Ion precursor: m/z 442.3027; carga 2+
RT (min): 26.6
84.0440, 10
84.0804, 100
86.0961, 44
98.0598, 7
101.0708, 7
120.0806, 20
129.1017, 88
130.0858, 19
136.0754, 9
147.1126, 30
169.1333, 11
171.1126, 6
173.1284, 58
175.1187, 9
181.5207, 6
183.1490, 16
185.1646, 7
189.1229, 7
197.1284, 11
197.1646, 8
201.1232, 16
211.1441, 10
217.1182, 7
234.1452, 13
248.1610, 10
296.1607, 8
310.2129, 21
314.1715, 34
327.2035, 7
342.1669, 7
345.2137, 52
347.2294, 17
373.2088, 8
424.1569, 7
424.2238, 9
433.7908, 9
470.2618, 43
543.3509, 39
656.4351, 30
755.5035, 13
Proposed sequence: KVLPVLSK
Certainty: high, 99%
Mods: none; Formula: C42H78N10O10; Precursor error: +0.7 ppm; Explained intensity: 53%; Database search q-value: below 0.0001; Taxon: Pisum sativum; Stretches of unproven order: P4-V5
Fragment assignments: 84.0804 (imm. K-17), 129.1017 (y1-18), 86.0961 (imm. L/I), 543.3509 (y5), 147.1126 (y1), 656.4351 (y6), 310.2129 (internal VLP), 130.0858 (y1-17), 347.2294 (y3), 234.1452 (y2), 755.5035 (y7), 211.1441 (b2-17), 433.7908 (precursor-17^2), 217.1182 (y2-17)

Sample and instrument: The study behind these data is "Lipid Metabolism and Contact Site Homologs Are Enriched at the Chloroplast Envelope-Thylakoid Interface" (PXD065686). In terms of species, the sample is from Lathyrus oleraceus. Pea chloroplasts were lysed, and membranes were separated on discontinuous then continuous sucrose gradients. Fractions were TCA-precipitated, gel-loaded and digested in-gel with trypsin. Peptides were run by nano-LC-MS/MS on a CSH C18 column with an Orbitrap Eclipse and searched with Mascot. Conditions of this sample: material: chloroplast membrane fraction; extract: sucrose gradient membrane fraction, in-gel tryptic digest. The proteins had been digested by trypsin. The experiment used Orbitrap Eclipse as its mass spectrometer.